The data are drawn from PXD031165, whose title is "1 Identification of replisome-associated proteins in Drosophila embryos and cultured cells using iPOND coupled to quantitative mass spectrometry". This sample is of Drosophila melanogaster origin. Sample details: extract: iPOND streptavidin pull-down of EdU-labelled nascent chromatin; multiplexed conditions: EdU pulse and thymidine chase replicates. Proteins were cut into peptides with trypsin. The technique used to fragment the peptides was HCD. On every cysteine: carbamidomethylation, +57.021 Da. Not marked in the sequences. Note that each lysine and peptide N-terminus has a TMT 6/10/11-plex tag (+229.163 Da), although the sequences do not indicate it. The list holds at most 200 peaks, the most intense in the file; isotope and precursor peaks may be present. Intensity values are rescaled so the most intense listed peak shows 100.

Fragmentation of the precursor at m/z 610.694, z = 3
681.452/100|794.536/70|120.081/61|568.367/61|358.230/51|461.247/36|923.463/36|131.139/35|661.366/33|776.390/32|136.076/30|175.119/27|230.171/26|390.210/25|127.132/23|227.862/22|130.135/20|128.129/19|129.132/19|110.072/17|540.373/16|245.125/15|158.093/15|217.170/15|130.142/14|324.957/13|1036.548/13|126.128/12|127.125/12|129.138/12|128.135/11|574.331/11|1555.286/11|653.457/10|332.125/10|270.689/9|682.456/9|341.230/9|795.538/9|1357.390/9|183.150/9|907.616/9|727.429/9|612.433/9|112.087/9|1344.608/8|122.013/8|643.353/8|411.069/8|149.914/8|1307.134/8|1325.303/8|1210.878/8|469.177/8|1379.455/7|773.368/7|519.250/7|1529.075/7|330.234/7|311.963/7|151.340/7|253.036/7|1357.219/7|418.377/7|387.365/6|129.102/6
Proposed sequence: QPLILIFDSLAGASR (prob. 99%)
Mods: only the fixed ones; Monoisotopic mass: 1829.0614 Da; Bond coverage: 11 of 14; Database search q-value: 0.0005; Protein match: LD13895p (velo, Q9VRY4); Position in protein: 1562-1576; Taxon: Drosophila melanogaster; Neutral mass: 1829.060 Da
Fragment matches:
- 112.087: immonium R-NH3
- 120.081: immonium F
- 126.128: reporter ion
- 127.125: reporter ion
- 127.132: reporter ion
- 128.129: reporter ion
- 128.135: reporter ion
- 129.132: reporter ion
- 129.138: reporter ion
- 130.135: reporter ion
- 130.142: reporter ion
- 131.139: reporter ion
- 158.093: y1-NH3
- 175.119: y1
- 230.171: intact tag
- 245.125: y2-NH3
- 330.234: a1
- 358.230: b1
- 390.210: y4
- 461.247: y5
- 540.373: a3
- 568.367: b3
- 574.331: y6
- 643.353: y7-H2O
- 653.457: a4
- 661.366: y7
- 681.452: b4
- 682.456: b4 13C
- 776.390: y8
- 794.536: b5
- 795.538: b5 13C
- 907.616: b6
- 923.463: y9
- 1036.548: y10